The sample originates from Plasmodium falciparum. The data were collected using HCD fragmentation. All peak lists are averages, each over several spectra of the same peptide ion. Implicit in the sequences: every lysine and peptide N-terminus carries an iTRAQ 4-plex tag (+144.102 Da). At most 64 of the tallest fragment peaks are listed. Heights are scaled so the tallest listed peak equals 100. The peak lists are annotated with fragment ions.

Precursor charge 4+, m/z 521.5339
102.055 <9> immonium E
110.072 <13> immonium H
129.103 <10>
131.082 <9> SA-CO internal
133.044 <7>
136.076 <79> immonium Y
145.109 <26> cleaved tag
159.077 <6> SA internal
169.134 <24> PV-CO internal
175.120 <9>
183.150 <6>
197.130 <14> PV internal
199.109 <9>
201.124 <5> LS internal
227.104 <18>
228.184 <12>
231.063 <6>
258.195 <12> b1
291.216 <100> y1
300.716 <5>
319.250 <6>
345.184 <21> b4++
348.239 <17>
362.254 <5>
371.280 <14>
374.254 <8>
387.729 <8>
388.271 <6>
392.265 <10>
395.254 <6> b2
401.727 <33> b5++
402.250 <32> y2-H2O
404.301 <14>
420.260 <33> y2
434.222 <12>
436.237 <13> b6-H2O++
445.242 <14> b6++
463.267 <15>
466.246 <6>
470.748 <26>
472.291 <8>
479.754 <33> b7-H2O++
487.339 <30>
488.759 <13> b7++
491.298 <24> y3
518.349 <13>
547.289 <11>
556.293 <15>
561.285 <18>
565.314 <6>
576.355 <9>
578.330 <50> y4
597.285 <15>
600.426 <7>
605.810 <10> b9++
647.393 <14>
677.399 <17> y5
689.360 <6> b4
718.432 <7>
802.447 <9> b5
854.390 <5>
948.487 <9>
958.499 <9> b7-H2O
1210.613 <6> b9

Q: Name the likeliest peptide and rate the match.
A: IHFM[Oxidation]LSSYAPVVSAEK
Estimated confidence: high

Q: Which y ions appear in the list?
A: y1, y2, y3, y4 and y5.